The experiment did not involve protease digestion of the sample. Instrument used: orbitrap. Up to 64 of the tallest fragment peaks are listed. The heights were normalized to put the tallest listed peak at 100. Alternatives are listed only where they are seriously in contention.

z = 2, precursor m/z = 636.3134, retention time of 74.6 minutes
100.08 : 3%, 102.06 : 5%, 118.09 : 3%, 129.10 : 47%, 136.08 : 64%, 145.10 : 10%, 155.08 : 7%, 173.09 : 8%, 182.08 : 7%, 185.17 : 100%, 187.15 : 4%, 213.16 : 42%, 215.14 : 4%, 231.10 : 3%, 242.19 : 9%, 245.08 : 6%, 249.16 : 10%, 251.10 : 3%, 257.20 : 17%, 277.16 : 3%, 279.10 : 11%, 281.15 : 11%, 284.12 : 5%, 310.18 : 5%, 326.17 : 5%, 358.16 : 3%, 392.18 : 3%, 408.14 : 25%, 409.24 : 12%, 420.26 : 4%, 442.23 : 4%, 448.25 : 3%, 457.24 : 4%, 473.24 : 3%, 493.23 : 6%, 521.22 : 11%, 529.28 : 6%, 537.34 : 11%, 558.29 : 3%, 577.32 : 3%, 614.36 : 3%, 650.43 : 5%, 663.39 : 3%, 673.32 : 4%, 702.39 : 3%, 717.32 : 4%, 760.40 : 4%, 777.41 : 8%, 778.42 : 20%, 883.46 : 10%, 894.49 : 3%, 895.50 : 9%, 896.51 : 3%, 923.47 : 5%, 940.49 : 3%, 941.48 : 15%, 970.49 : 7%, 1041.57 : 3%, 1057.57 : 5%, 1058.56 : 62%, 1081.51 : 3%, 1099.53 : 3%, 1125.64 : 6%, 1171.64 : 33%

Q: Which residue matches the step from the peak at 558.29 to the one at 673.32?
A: They sit 115.03 apart, and that matches aspartate (D) (residue mass 115.03).

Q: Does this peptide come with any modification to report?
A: No.

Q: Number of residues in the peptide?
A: 11 amino acid residues.

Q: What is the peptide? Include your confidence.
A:
1. ATESPLDFTKY: 0.99

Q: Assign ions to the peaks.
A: 182.08 (y1) | 310.18 (y2) | 558.29 (y4) | 673.32 (y5) | 883.46 (y7) | 442.23 (y7++) | 970.49 (y8) | 1099.53 (y9) | 173.09 (b2) | 1081.51 (y9-H2O) | 155.08 (b2-H2O) | 284.12 (b3-H2O) | 145.10 (a2) | 102.06 (immonium E) | 136.08 (immonium Y)

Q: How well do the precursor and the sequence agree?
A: Since the calculated m/z is 636.3113, the error works out to +3.2 ppm.

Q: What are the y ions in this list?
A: y1, y2, y4, y5, y7, y8 and y9.